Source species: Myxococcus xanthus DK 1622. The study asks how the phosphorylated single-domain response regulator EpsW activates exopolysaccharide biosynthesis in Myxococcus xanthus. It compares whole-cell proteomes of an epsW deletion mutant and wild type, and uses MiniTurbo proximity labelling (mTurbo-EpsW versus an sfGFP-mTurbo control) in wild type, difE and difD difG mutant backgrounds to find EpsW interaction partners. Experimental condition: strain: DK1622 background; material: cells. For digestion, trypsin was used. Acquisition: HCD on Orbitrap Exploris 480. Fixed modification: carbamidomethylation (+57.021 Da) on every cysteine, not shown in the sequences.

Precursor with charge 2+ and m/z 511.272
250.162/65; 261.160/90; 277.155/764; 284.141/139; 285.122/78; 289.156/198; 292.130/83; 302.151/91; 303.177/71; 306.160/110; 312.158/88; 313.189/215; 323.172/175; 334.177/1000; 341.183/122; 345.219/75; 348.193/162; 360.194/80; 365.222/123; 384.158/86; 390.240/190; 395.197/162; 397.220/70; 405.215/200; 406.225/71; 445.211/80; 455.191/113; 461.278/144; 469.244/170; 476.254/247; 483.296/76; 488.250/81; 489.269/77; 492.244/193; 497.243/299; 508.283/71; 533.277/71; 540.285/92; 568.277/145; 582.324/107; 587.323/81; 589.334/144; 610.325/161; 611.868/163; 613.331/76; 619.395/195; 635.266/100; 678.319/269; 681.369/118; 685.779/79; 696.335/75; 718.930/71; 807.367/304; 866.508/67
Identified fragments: 341.183 = y3 +QPP; 334.177 = b3 +GYL; 497.243 = b4 +Y; 610.325 = b5 +I; 681.369 = b6 +A; 323.172 = y3-H2O; 395.197 = y4-NH3; 508.283 = y5-NH3; 469.244 = a4; 313.189 = int(IAQ); 348.193 = int(YIA); 390.240 = int(LYI); 461.278 = int(LYIA); 476.254 = int(YIAQ)
Best match: GYLYIAQPP 0.95
Calculated mass: 1020.5280 Da; Share of listed intensity explained: 39%; Cleavages seen: 4 of 8; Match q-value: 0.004; Species: Myxococcus xanthus; Specificity: one end was not made by the enzyme; Residues the ladder does not order: G1-L3, Q7-P9